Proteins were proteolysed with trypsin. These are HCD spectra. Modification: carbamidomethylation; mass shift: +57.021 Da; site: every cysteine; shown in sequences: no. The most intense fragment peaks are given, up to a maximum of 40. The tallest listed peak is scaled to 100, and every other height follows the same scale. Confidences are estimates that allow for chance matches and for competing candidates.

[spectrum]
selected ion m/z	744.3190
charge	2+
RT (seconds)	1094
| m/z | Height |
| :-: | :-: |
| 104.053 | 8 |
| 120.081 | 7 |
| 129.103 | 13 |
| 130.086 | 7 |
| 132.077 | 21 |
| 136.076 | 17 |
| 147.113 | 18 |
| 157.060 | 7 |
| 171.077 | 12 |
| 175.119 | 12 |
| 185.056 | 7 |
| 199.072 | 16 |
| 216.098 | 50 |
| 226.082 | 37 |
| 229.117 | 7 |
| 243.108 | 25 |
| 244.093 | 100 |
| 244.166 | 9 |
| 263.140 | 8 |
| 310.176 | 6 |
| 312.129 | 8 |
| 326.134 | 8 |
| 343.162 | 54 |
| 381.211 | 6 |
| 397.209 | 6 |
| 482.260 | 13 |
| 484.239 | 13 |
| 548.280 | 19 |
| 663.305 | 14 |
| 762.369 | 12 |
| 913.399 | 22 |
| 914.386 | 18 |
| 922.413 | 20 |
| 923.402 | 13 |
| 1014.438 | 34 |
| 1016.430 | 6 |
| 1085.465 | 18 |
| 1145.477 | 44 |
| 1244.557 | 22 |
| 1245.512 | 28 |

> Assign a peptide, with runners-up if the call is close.
NEVMTGDQESSYK
Posterior probability: 0.99
Other candidates: none found

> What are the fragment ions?
y1 +K 147.113 | y2 +Y 310.176 | y3 +S 397.209 | y4 +S 484.239 | y8 913.399 | y9 +T 1014.438 | y10 +M 1145.477 | y11 +V 1244.557 | b2 +NE 244.093 | b3 +V 343.162 | y1-H2O 129.103 | y1-NH3 130.086 | b2-H2O 226.082 | b3-NH3 326.134 | a2 216.098 | int(EV) 229.117 | immonium M 104.053 | immonium Y 136.076

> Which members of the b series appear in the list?
b2 and b3.

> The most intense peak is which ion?
That's b2 at m/z 244.093, in other words the first 2 residues (NE), charge 1+.

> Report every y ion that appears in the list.
y1, y2, y3, y4, y8, y9, y10 and y11.

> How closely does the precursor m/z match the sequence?
Calculated m/z: 744.3196; error: -0.8 ppm.